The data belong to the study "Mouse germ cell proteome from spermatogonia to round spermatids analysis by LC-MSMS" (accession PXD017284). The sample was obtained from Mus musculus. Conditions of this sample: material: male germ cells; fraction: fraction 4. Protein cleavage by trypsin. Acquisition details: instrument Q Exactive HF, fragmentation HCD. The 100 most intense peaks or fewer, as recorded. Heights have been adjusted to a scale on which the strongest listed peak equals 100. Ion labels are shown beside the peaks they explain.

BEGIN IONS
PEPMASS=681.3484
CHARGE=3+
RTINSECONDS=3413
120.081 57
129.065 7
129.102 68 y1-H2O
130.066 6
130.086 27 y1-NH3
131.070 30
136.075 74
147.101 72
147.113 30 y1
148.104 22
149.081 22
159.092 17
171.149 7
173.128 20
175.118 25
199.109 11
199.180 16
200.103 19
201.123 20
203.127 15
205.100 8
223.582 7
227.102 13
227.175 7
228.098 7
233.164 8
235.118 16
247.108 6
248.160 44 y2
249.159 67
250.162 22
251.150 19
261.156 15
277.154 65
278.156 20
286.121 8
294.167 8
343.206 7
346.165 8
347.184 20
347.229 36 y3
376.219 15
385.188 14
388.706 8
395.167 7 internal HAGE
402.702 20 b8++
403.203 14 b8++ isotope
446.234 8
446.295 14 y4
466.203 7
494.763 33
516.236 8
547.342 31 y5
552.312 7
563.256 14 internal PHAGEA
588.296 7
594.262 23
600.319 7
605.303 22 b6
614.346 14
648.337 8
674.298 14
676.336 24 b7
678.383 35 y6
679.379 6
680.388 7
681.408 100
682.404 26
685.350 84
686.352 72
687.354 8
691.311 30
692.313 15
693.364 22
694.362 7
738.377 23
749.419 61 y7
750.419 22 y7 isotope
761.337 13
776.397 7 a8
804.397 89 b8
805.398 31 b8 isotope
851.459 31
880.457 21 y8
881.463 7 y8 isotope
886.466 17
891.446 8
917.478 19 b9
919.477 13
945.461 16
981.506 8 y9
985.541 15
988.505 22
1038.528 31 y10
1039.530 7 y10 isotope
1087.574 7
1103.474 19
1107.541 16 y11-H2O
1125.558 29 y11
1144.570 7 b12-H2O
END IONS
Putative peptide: LPHAGEAQLSGTMAMTVVTK, 0.99
PTMs: none | Mass error: -5.0 ppm | Share of listed intensity explained: 33% | Protein: Phosphofurin acidic cluster sorting protein 1 (Pacs1, Q8K212) | Protein positions: 859-878 | Protein's organism: Mus musculus | Stretches of unproven order: L1-E6